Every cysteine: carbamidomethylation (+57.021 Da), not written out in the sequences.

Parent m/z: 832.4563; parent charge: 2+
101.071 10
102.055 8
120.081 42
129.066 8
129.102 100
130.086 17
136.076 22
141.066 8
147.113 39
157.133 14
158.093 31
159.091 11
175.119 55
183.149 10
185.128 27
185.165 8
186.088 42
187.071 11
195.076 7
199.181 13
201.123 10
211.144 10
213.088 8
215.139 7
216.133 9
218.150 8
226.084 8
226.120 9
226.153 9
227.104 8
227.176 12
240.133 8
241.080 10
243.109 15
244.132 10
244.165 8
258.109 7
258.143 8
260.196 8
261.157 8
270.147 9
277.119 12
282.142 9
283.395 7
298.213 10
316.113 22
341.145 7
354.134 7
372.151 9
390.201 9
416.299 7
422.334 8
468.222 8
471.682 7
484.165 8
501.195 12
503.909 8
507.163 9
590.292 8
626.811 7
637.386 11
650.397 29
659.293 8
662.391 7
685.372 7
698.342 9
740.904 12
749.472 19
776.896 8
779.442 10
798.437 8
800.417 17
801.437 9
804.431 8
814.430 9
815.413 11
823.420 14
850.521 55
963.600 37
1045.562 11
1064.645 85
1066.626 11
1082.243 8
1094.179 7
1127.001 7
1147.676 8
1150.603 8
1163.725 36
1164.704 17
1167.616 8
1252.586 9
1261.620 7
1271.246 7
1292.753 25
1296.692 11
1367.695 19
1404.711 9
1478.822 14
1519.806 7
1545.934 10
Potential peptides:
  NAGEEVTLTVSFLKR (secure, 99%)
Modified residues: none | Chemical formula: C73H122N20O24 | Theoretical neutral mass: 1662.8941 Da | Bond coverage: 11 of 14 | Order not shown by the fragments: N1-A2, S11-F12, L13-K14
Labelled peaks: 175.119 is y1 +R | 416.299 is y3 +LK | 650.397 is y5 +SF | 749.472 is y6 +V | 850.521 is y7 +T | 963.600 is y8 +L | 1064.645 is y9 +T | 1163.725 is y10 +V | 1292.753 is y11 +E | 1478.822 is y13 +GE | 186.088 is b2 +NA | 243.109 is b3 +G | 372.151 is b4 +E | 501.195 is b5 +E | 226.084 is b3-NH3 | 484.165 is b5-NH3 | 158.093 is a2 | 258.109 is int(AGE) | 316.113 is int(GEE) | 102.055 is imm E | 120.081 is imm F

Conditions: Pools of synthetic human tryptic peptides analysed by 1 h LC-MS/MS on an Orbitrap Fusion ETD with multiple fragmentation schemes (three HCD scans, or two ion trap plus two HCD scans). Sample conditions: run type: standard. The method of fragmentation was HCD. Sample: chemically synthesised peptides.